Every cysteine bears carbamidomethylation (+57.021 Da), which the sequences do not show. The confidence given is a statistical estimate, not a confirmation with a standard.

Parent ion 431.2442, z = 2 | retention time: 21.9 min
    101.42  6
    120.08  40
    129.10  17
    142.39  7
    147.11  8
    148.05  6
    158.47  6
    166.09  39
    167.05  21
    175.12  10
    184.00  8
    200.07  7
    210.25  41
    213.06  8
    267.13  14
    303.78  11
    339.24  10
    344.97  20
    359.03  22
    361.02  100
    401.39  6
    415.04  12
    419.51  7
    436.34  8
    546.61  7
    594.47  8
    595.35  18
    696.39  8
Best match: KPLAGQTF
ID confidence: uncertain, 60%
Measured neutral mass: 860.474 Da
Peak labels:
    101.42  6 <?>
    120.08  40 <immonium F>
    129.10  17 <?>
    142.39  7 <?>
    147.11  8 <?>
    148.05  6 <?>
    158.47  6 <?>
    166.09  39 <y1>
    167.05  21 <?>
    175.12  10 <?>
    184.00  8 <?>
    200.07  7 <?>
    210.25  41 <?>
    213.06  8 <?>
    267.13  14 <y2>
    303.78  11 <?>
    339.24  10 <b3>
    344.97  20 <?>
    359.03  22 <?>
    361.02  100 <?>
    401.39  6 <?>
    415.04  12 <?>
    419.51  7 <?>
    436.34  8 <?>
    546.61  7 <?>
    594.47  8 <?>
    595.35  18 <b6>
    696.39  8 <?>

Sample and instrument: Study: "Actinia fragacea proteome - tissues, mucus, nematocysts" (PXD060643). Sample from Actinia fragacea. The digesting enzyme was trypsin. Spectra were acquired by HCD fragmentation; the instrument was Q Exactive HF.